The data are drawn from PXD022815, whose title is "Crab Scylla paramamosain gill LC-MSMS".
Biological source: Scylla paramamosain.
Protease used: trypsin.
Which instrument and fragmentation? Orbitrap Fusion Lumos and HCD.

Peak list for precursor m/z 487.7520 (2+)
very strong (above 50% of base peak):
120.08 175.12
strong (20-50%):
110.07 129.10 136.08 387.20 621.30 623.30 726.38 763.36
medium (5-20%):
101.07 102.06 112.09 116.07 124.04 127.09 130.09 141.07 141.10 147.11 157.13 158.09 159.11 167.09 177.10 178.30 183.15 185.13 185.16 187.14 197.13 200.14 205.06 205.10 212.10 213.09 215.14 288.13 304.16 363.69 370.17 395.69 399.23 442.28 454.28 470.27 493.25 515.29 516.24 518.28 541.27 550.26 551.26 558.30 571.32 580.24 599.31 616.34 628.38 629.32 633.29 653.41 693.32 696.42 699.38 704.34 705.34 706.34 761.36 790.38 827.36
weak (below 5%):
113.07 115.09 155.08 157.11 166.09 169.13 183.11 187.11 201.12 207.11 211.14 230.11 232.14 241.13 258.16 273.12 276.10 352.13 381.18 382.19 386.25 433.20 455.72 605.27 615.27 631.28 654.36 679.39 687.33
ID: IAPIM(ox)EER
Probability: 0.90
Could also be: nothing close
Modified residues: oxidation on M5
Formula: C41H71N11O14S
Mass error: -0.8 ppm
Order not shown by the fragments: I1-A2
Marked peaks:
- 102.06: immonium E
- 112.09: immonium R-NH3
- 157.11: y1-H2O
- 157.13: a2
- 158.09: y1-NH3
- 175.12: y1
- 185.13: b2
- 304.16: y2
- 363.69: y6-CH4SO^2
- 395.69: y6^2
- 433.20: y3
- 516.24: y4-CH4SO
- 580.24: y4
- 629.32: y5-CH4SO
- 693.32: y5
- 726.38: y6-CH4SO
- 790.38: y6
Probably co-isolated: FGM(ox)AYPDR, charge 2, m/z 486.72; its peaks: b2 205.10, b3 352.13, y3 387.20, y4 550.26, y5 621.30